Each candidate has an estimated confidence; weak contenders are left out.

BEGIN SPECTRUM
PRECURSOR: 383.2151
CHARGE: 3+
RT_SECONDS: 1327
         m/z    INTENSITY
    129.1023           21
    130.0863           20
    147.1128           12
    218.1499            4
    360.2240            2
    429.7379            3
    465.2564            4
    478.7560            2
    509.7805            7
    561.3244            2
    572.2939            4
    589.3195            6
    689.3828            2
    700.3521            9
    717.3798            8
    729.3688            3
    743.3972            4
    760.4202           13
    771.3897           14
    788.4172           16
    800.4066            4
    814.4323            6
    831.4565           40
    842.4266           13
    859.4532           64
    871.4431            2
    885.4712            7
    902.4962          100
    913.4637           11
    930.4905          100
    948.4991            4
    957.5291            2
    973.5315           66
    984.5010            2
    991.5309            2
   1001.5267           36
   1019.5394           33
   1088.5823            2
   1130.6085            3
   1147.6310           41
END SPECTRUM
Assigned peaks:
147.1128	y1
218.1499	y2
360.2240	y4
991.5309	y9
589.3195	b4
717.3798	b5
788.4172	b6
859.4532	b7
930.4905	b8
1001.5267	b9
129.1023	y1-H2O
130.0863	y1-NH3
572.2939	b4-NH3
700.3521	b5-NH3
771.3897	b6-NH3
842.4266	b7-NH3
913.4637	b8-NH3
984.5010	b9-NH3
561.3244	a4
689.3828	a5
760.4202	a6
831.4565	a7
902.4962	a8
973.5315	a9
1147.6310	p
First choice: RFREQAAAAK (prob. 99%)
Modifications: none
Theoretical neutral mass: 1146.6258 Da
Intensity explained: 88%
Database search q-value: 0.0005
From protein: CapZ-interacting protein (RCSD1, Q6JBY9)
Organism: Homo sapiens
Stretches of unproven order: F2-E4

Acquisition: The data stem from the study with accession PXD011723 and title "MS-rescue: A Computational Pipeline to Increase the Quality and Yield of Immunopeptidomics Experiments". Taxonomy: Homo sapiens. Experimental condition: strain: Jurkat; material: cells; health: T-cell acute lymphoblastic leukemia; treatment: lysis with Triton X-100; dose: 0.113% (w/v); detergent concentration: high relative to critical micelle concentration; extract: HLA class I immunoprecipitation (W6/32); fraction: pooled odd fractions. Was there a digestion step? No, the peptides were measured without protease treatment. Mass spectrometer used: Orbitrap Fusion Lumos.